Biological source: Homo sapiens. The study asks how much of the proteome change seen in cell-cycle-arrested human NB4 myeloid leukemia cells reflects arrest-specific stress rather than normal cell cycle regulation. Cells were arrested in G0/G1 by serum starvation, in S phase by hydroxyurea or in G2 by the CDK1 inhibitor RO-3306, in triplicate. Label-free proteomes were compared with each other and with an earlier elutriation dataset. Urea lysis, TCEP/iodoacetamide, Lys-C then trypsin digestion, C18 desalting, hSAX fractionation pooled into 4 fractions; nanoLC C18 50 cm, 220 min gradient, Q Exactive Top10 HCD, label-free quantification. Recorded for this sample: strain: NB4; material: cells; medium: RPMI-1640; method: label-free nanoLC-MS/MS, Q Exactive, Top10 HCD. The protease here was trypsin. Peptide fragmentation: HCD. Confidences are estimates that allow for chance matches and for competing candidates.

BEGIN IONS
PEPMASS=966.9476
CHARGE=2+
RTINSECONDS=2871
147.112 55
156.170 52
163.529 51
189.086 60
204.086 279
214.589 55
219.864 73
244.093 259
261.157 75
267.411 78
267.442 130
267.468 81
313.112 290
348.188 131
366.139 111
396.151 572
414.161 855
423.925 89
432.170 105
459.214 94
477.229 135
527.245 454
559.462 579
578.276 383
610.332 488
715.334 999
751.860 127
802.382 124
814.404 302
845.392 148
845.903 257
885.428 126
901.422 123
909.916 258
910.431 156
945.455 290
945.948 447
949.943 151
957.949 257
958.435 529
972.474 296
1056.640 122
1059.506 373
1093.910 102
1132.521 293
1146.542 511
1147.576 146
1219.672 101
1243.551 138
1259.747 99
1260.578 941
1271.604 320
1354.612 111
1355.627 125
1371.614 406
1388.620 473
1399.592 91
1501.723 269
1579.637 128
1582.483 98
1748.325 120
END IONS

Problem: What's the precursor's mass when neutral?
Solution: Mass (neutral) 1931.881 Da, computed as (m/z − 1.00728) × 2.

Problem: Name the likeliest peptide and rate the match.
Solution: (carb)-AESTLQNSSSAVHTESNK
Posterior probability: 99%

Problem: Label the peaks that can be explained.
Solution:
* 147.11 = y1
* 189.09 = internal ST
* 244.09 = b2
* 261.16 = y2
* 313.11 = b3-H2O
* 348.19 = y3
* 414.16 = b4-H2O
* 432.17 = b4
* 459.21 = y4-H2O
* 477.23 = y4
* 527.25 = b5-H2O
* 578.28 = y5
* 715.33 = y6
* 814.40 = y7
* 845.39 = y16²⁺
* 885.43 = y8
* 901.42 = y17-NH3²⁺
* 909.92 = y17²⁺
* 957.95 = precursor-H2O²⁺
* 958.44 = precursor-NH3²⁺
* 972.47 = y9
* 1059.51 = y10
* 1146.54 = y11
* 1243.55 = y12-NH3
* 1260.58 = y12
* 1355.63 = b13
* 1371.61 = y13-NH3
* 1388.62 = y13
* 1501.72 = y14

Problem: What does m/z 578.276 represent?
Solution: The peak at m/z 578.276 is the ion y5, which here means the last 5 residues (TESNK), charge 1+.

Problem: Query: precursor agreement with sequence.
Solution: The error is -0.7 ppm relative to the theoretical m/z of 966.9483.

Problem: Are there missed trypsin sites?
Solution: No missed cleavages.